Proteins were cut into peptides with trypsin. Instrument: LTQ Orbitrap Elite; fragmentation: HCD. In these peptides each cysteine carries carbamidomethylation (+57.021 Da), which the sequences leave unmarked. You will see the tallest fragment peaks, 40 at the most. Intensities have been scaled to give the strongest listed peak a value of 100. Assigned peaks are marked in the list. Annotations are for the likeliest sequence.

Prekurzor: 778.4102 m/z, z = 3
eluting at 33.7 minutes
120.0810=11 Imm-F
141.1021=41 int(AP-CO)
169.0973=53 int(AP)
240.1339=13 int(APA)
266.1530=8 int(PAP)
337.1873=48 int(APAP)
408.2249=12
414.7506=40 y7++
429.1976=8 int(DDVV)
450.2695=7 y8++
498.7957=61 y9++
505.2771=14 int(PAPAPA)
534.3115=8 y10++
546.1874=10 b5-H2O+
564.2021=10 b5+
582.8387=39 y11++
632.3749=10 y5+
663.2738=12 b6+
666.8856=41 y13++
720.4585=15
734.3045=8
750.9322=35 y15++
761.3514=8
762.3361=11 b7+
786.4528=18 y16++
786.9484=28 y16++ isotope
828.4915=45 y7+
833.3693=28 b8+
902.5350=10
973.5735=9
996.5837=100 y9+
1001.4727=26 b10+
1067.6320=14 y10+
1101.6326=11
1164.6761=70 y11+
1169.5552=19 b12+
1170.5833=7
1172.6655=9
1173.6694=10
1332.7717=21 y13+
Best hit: FGQ[Deamidated]DDVVAPAPAPAPAPVVETKR
Confidence: fairly confident
Modified residues: deamidation on Q3; Chemical formula: C105H165N27O33; Calculated monoisotopic mass: 2332.2063 Da; Error: +1.1 ppm; Share of listed intensity explained: 89%; Backbone bonds with an ion: 11 of 22; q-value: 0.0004; Neutral mass: 2332.209 Da; Residues whose order the peaks leave open: F1-D5, P9-A10, P11-A12, P17-V18, V19-R23